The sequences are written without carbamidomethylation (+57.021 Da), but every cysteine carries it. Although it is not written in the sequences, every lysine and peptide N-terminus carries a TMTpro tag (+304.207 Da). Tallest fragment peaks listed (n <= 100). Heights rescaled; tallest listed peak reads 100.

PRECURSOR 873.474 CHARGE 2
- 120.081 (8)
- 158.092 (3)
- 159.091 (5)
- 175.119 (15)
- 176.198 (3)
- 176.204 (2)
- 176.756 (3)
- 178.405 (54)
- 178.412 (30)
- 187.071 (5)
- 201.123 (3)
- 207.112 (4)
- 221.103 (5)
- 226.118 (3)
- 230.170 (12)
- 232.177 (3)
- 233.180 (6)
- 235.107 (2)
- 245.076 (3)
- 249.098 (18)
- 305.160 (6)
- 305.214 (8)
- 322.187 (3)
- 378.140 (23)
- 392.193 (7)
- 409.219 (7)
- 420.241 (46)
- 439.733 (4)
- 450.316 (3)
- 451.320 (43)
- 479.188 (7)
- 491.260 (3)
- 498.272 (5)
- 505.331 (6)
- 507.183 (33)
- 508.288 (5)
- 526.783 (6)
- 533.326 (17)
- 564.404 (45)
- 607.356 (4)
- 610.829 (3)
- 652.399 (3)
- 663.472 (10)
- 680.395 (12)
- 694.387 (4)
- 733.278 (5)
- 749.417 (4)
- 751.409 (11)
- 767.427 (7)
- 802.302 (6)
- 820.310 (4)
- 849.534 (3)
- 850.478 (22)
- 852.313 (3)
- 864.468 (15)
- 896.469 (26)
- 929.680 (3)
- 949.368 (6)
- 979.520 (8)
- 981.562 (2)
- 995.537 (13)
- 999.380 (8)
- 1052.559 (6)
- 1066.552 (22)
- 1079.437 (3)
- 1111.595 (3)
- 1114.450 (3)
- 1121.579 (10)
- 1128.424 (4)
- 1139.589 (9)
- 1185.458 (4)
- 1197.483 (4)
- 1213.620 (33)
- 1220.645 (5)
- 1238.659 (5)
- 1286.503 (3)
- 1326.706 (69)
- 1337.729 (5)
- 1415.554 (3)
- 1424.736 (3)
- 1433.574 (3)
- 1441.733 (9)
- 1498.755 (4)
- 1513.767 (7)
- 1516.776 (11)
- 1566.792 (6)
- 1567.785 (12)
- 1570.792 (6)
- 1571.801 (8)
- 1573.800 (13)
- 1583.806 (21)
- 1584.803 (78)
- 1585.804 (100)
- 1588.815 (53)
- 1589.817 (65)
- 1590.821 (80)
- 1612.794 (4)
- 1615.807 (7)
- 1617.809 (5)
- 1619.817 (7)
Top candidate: DIFSEVGSVVSFR
Reliability: 99%
Competing matches: none
Mods: only the fixed ones; Elemental formula: C73[13C]7H125N17[15N]2O24; Intensity explained: 32%; Cleavages seen: 12 of 12; Protein match: Cleavage stimulation factor subunit 2 tau variant (CSTF2T, Q9H0L4); Protein positions: 34-46; Order not shown by the fragments: none
Peak identities: [(1326.706, "y12"), (420.241, "b1"), (1213.620, "y11"), (896.469, "b5"), (1066.552, "y10"), (850.478, "y8"), (533.326, "b2"), (175.119, "y1"), (864.468, "prec-H2O++"), (995.537, "b6"), (680.395, "b3"), (751.409, "y7"), (1121.579, "b8-H2O"), (1139.589, "b8"), (979.520, "y9"), (305.214, "cleaved tag"), (120.081, "immonium F"), (409.219, "y3"), (392.193, "y3-NH3"), (767.427, "b4"), (1052.559, "b7"), (505.331, "a2"), (305.160, "y2-NH3"), (1337.729, "b10"), (1220.645, "b9-H2O"), (508.288, "y4"), (1238.659, "b9"), (607.356, "y5"), (749.417, "b4-H2O"), (694.387, "y6"), (322.187, "y2"), (158.092, "y1-NH3"), (491.260, "y4-NH3"), (1111.595, "a8"), (652.399, "a3")]

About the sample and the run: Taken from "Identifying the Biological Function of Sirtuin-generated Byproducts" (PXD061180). Origin (species): Homo sapiens. The sample: strain: HCT116; material: cell lysate; extract: soluble fraction after 48-58 °C heat gradient; multiplexed treatments: water control, O-acetyl-ADP-ribose, ADP-ribose, nicotinamide, NAD, AMP (1 mM each). Enzymatic digestion was performed using trypsin. Note that the data were acquired on Orbitrap Fusion Lumos with HCD fragmentation.